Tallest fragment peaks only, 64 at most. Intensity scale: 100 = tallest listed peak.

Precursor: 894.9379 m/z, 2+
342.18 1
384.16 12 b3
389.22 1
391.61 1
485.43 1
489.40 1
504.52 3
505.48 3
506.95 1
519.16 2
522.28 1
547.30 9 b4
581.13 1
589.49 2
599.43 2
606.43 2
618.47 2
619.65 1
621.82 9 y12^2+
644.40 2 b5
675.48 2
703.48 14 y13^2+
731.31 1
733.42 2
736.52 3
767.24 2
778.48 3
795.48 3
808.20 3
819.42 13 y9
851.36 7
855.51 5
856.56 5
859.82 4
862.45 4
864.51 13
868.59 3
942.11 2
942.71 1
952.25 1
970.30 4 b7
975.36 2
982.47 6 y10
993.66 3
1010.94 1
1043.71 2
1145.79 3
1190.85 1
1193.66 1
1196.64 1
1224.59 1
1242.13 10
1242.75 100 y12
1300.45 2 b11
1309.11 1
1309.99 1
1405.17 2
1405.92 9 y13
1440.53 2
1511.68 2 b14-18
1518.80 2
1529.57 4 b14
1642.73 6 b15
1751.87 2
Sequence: [+42.0106]-LDIYPYYGSDASAAIK
Match confidence: fairly high, 85%
Could also be: -
Molecular formula: C83H121N17O27; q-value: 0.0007; Organism: Bacillus subtilis; Measured neutral mass: 1787.861 Da

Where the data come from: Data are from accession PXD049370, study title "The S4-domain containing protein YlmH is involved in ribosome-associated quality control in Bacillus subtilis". The sample analysed here came from Bacillus subtilis subsp. subtilis str. 168. The study looks for new ribosome rescue factors in Bacillus subtilis and identifies YlmH as a ribosome-associated quality control factor. Proteomics of anti-FLAG pull-downs (YlmH-FLAG, other tagged proteins and an untagged control) confirmed that YlmH co-purifies with 50S ribosomal subunit proteins. Sample conditions: strain: 168; material: cells; medium: LB; extract: anti-FLAG affinity pull-down, in-gel tryptic digest. Enzyme used for proteolysis: trypsin. Recorded on Q Exactive Plus. Low-resolution MS/MS; allow 0.5 m/z on fragment masses.